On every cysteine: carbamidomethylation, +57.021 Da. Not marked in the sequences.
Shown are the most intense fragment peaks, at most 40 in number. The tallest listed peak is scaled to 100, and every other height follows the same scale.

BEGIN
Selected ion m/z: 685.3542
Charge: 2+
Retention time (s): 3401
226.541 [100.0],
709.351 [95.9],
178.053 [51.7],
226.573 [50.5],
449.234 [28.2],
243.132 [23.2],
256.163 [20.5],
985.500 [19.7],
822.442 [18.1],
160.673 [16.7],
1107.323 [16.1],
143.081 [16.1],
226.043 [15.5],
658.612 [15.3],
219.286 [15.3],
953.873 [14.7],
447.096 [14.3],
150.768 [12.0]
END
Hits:
1. AAIEYLPYTSNK, 0.99
PTMs: none | Chemical formula: C63H96N14O20 | Monoisotopic mass: 1368.6925 Da | Error: +1.0 ppm | Matched intensity: 37% | Backbone bonds with an ion: 6 of 11 | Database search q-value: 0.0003 | Protein match: Polyamine aminopropyltransferase (speE, A0A1M7SWV7) | Organism: Fervidobacterium gondwanense | Observed mass: 1368.694 Da | Stretches of unproven order: P7-Y8, T9-K12
Annotated peaks:
143.081	b2
256.163	b3
449.234	y4
709.351	y6
822.442	y7
985.500	y8

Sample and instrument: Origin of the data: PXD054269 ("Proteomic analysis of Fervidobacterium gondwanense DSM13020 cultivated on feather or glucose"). The sample originates from Fervidobacterium gondwanense DSM 13020. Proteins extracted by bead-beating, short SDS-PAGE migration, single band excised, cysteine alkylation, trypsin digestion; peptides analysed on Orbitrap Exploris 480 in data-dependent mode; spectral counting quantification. Experimental condition: strain: DSM 13020; genome: CP126501. The sample was digested using trypsin. MS used: Orbitrap Exploris 480.